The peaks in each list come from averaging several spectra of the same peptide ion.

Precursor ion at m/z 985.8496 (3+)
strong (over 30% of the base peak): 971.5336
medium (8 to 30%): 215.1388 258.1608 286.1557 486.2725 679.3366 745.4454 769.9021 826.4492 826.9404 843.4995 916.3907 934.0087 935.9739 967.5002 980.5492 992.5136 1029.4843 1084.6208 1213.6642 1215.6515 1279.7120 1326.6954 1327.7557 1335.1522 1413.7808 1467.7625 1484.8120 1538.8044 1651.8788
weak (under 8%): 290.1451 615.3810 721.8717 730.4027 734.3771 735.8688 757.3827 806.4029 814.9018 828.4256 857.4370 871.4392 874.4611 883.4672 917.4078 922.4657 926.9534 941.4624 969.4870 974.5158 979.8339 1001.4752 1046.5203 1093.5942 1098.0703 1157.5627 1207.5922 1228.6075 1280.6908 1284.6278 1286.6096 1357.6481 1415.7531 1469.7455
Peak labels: 215.1388 (a2+); 486.2725 (y9++); 745.4454 (y7+); 806.4029 (b15-H2O++); 826.4492 (y16-NH3++); 826.9404 (y16-NH3++ isotope); 857.4370 (y8-NH3+); 874.4611 (y8+); 917.4078 (b8+); 971.5336 (y9+); 979.8339 (precursor-H2O+++); 1084.6208 (y10+); 1213.6642 (y11+); 1228.6075 (b23++); 1413.7808 (y13+); 1467.7625 (y14-NH3+); 1484.8120 (y14+); 1651.8788 (y16-NH3+)
Putative IDs:
1. IEGDDR(cit)TELKEALASLELPEGMGLIVR: probable
PTMs: citrullination on R6
Elemental formula: C127H215N33O45S
Calculated monoisotopic mass: 2954.5271 Da
Share of listed intensity explained: 43%
Protein's organism: Escherichia coli
Order not shown by the fragments: I1-E8, L9-L13, S15-L16, G21-G23, L24-R27

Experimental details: The sample under study is from Escherichia coli. Fragmentation was carried out by HCD.